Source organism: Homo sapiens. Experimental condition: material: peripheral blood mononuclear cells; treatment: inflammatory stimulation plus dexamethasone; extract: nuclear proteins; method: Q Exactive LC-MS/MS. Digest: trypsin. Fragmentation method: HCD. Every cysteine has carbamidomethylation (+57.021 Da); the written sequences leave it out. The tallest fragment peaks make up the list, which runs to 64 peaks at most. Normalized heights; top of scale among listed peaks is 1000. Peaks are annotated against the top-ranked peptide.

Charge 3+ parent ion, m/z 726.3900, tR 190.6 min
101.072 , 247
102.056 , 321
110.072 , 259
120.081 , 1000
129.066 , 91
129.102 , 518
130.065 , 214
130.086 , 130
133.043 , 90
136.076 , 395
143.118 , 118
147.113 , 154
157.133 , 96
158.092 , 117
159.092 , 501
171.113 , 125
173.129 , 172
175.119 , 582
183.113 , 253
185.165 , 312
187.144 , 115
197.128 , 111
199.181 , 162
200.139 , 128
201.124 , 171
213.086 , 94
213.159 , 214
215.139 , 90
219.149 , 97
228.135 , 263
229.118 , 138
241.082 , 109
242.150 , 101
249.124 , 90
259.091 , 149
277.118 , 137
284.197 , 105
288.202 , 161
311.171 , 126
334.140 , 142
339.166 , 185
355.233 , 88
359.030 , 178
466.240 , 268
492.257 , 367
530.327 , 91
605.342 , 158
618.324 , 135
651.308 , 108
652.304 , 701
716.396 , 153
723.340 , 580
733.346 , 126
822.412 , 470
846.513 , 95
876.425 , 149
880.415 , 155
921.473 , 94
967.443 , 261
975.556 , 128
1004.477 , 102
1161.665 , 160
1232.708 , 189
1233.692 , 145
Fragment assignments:
| m/z | ion |
|---|---|
| 175.119 | y1 +R |
| 492.257 | y4 +PGY |
| 605.342 | y5 +I |
| 846.513 | y7 +LK |
| 975.556 | y8 +E |
| 1161.665 | y10 +SV |
| 1232.708 | y11 +A |
| 129.066 | b2 +GA |
| 228.135 | b3 +V |
| 158.092 | y1-NH3 |
| 101.072 | a2 |
| 200.139 | a3 |
| 334.140 | FEG internal |
| 102.056 | imm E |
| 120.081 | imm F |
| 136.076 | imm Y |
Sequence: GAVFEGLGN[Deamidated]VASVELKIPGYR
Posterior probability: 0.85
Mods: deamidation on N9
Chemical formula: C99H157N25O30
Matched intensity: 32%
Cleavages seen: 9 of 20
Protein match: Protein Njmu-R1 (C17orf75, Q9HAS0)
Protein positions: 101-121
Species: Homo sapiens
Neutral mass: 2176.148 Da
Residues the ladder does not order: G1-A2, F4-V10, S12-V13, L15-K16, P18-Y20